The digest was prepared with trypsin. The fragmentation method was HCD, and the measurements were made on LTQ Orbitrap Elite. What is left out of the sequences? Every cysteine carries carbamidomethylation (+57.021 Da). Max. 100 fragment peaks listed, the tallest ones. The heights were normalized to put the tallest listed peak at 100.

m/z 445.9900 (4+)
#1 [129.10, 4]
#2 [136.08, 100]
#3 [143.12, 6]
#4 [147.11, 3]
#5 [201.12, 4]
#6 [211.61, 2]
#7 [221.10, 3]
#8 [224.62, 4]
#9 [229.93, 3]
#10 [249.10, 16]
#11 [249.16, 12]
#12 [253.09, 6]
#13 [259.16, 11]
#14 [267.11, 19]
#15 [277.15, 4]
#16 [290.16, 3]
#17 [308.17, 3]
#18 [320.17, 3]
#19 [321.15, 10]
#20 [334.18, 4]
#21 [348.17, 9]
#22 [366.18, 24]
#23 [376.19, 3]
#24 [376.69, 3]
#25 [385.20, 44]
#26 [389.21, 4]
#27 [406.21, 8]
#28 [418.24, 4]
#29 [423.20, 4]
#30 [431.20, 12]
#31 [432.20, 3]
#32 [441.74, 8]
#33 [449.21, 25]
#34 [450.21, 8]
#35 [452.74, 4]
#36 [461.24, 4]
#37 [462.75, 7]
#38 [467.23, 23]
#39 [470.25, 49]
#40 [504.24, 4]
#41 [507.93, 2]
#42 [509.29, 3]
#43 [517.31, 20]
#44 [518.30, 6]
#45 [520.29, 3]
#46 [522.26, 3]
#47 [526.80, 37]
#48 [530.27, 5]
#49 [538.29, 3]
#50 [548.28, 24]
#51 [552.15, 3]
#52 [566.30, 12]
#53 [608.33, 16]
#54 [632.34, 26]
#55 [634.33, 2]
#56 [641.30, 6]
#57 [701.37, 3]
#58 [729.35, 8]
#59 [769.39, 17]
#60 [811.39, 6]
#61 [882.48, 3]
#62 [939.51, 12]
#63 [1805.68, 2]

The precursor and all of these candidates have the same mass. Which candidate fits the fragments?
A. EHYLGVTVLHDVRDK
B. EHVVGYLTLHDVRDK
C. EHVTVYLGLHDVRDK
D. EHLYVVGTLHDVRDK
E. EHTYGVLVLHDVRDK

C. Totals of matched b and y ions: 10 for A, 12 for B, 18 for C, 11 for D and 10 for E.

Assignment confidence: 99%
Ions assigned: 129.10 = y1-H2O | 136.08 = Imm-Y | 147.11 = y1 | 201.12 = internal-VT | 249.10 = b2-H2O | 249.16 = internal-YL-CO | 253.09 = internal-HD | 259.16 = y4^2 | 267.11 = b2 | 277.15 = internal-YL | 308.17 = internal-GLH | 334.18 = internal-YLG | 348.17 = b3-H2O | 366.18 = b3 | 376.19 = y6-H2O^2 | 376.69 = y6-NH3^2 | 385.20 = y6^2 | 418.24 = y3 | 423.20 = internal-GLHD | 441.74 = y7^2 | 449.21 = b4-H2O | 461.24 = y8-H2O^2 | 467.23 = b4 | 470.25 = y8^2 | 517.31 = y4 | 526.80 = y9^2 | 548.28 = b5-H2O | 566.30 = b5 | 608.33 = y10^2 | 632.34 = y5 | 701.37 = a6 | 729.35 = b6 | 769.39 = y6 | 882.48 = y7 | 939.51 = y8